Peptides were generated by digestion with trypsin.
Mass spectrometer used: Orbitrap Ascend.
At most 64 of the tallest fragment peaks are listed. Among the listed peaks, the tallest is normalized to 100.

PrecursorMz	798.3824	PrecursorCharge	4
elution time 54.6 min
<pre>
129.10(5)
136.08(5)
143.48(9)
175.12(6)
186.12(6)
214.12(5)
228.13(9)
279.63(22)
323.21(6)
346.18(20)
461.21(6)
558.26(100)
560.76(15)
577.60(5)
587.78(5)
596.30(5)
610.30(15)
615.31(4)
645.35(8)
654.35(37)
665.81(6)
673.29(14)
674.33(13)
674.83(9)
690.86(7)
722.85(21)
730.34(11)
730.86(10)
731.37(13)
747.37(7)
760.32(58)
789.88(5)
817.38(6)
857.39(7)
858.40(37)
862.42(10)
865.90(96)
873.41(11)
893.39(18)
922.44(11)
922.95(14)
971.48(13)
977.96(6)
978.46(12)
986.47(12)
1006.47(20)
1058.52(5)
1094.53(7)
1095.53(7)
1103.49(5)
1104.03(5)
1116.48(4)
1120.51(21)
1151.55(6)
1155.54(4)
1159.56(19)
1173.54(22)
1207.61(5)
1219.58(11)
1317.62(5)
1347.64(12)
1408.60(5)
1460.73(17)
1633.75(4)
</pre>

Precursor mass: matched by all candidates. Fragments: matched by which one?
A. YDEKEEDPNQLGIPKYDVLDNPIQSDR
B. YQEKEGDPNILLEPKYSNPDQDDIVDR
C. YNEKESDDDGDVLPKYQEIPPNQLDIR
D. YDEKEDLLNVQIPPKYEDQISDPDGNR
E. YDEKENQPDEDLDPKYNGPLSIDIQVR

The answer is D, YDEKEDLLNVQIPPKYEDQISDPDGNR. Matched b and y ions per candidate: 3 for A, 2 for B, 1 for C, 28 for D and 2 for E.

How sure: very high
Matched peaks: immonium Y 136.08; y1+ 175.12; int. NV-CO 186.12; int. NV 214.12; int. LN 228.13; y5++ 279.63; int. PPK 323.21; y3+ 346.18; y4+ 461.21; y5+ 558.26; b9++ 560.76; y15+++ 577.60; b10++ 610.30; int. PPKYE 615.31; b11-NH3++ 665.81; y6+ 673.29; int. PPKYED 730.34; b12++ 730.86; b12++ isotope 731.37; y7+ 760.32; y14++ 817.38; y15-NH3++ 857.39; y15++ 865.90; y8+ 873.41; b7+ 893.39; y16++ 922.44; y16++ isotope 922.95; y25+++ 971.48; y17-NH3++ 977.96; y17-NH3++ isotope 978.46; y17++ 986.47; b8+ 1006.47; b18++ 1095.53; b9-NH3+ 1103.49; y10+ 1116.48; b9+ 1120.51; b19++ 1159.56; b10+ 1219.58; b11+ 1347.64; y12+ 1408.60; b12+ 1460.73; y14+ 1633.75